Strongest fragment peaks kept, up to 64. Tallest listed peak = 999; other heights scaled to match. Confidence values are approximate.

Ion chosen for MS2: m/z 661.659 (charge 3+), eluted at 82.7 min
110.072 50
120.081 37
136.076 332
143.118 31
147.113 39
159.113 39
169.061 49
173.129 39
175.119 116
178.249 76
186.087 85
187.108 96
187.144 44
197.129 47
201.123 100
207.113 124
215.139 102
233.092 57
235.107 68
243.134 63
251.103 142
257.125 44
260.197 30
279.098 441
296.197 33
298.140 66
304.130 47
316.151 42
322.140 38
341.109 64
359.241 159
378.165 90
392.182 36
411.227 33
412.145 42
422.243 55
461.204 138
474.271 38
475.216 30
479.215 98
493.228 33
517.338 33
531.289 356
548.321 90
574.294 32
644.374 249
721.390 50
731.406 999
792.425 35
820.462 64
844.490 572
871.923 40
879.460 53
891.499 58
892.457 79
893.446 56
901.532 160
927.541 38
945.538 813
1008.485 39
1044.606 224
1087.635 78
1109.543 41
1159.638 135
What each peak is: immonium F at 120.081, y1 at 147.113, b2-NH3 at 169.061, b2 at 186.087, b3 at 257.125, y3 at 422.243, y6 at 721.390, y7 at 792.425, y8 at 879.460, y10 at 1109.543
Top candidate: GQAAGDLM[Oxidation]ITESAAEVFQK at M+1 (prob. 85%)
Modified residues: oxidation on M8 | Bonds covered: 8 of 18 | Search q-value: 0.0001 | From protein: Copper amine oxidase-like protein (Moth_2343, Q2RG10) | Observed mass: 1981.955 Da (M+1 peak) | Order taken from the database: G1-Q2, A4-I9, T10-E11, A14-V16, F17-Q18

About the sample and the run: The sample is from Moorella thermoacetica ATCC 39073. Sample details: strain: ATCC 39073. The proteins had been digested by trypsin. Fragmentation by HCD; spectra measured on Orbitrap Fusion Lumos.